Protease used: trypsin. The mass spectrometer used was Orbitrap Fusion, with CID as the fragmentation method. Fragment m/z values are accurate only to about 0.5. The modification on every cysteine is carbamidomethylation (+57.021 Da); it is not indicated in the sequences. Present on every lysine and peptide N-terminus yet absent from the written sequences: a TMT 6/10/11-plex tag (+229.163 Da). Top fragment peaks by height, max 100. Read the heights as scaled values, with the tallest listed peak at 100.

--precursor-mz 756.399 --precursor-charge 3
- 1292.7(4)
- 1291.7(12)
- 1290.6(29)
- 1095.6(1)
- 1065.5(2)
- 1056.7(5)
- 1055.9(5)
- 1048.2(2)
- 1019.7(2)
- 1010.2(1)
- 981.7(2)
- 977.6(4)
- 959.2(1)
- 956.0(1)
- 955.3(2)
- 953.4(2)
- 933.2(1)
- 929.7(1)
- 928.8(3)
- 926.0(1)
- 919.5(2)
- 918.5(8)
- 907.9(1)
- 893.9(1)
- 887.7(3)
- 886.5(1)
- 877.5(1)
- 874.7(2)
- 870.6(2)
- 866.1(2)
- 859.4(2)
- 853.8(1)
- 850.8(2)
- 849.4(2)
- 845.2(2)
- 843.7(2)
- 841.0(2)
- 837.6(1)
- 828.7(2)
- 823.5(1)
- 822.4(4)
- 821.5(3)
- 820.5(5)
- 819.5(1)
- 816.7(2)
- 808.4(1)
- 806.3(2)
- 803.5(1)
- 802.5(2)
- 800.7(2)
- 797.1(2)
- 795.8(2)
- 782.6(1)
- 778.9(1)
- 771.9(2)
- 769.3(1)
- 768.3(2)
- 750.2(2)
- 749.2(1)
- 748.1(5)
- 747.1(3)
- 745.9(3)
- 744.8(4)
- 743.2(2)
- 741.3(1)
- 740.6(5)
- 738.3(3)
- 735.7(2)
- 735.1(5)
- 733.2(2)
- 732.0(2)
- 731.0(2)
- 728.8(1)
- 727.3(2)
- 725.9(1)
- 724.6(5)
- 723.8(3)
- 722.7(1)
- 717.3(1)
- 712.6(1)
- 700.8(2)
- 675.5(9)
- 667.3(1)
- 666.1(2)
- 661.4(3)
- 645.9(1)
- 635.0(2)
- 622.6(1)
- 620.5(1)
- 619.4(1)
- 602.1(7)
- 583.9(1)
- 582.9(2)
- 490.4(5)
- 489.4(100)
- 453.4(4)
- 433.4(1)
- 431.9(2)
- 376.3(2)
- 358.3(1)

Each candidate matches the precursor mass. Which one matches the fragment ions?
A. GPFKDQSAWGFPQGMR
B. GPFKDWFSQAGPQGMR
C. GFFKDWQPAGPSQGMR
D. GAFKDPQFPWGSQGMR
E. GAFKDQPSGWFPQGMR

Choice D, GAFKDPQFPWGSQGMR. Counting the matched b and y ions gives 5 for A, 4 for B, 11 for C, 18 for D and 12 for E.

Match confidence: confident
Fragment ions:
- 489.4: b5++
- 602.1: b7++
- 675.5: b8++
- 918.5: y8+
- 919.5: y8+ M+1
- 977.6: b5+
- 1065.5: y9+
- 1290.6: y11+
- 1291.7: y11+ M+1